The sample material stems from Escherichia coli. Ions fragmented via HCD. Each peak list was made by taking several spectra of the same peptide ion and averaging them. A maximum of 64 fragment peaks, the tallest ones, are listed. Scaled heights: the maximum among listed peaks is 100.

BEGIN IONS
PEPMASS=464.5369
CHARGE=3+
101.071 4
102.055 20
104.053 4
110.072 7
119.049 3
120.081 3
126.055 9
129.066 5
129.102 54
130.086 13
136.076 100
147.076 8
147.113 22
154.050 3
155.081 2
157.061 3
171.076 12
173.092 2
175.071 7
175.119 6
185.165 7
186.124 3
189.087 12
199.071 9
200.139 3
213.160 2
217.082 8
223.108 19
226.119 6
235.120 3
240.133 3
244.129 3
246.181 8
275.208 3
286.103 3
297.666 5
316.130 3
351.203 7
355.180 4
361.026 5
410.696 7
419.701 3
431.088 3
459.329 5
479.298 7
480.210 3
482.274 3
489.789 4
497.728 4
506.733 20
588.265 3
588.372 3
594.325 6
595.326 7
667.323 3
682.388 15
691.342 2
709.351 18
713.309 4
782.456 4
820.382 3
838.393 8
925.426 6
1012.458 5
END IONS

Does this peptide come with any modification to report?
Yes, this peptide has deamidation on N7.

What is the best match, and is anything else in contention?
ESYSSEN(+0.98)DKGFK
ID confidence: high, 99%

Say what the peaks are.
| m/z | ion |
|---|---|
| 147.113 | y1 +K |
| 351.203 | y3 +GF |
| 479.298 | y4 +K |
| 594.325 | y5 +D |
| 297.666 | y5(2+) |
| 709.351 | y6 +N(+0.98) |
| 355.180 | y6(2+) |
| 838.393 | y7 +E |
| 419.701 | y7(2+) |
| 925.426 | y8 +S |
| 1012.458 | y9 +S |
| 506.733 | y9(2+) |
| 588.265 | y10(2+) +Y |
| 217.082 | b2 +ES |
| 129.102 | y1-H2O |
| 130.086 | y1-NH3 |
| 691.342 | y6-H2O |
| 820.382 | y7-H2O |
| 410.696 | y7-H2O(2+) |
| 497.728 | y9-H2O(2+) |
| 199.071 | b2-H2O |
| 102.055 | a1 |
| 189.087 | a2 |
| 147.076 | int SS-CO |
| 157.061 | int SS-H2O |
| 175.071 | int SS |
| 186.124 | int KG |
| 244.129 | int DK |
| 120.081 | immonium F |
| 136.076 | immonium Y |

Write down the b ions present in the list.
b2.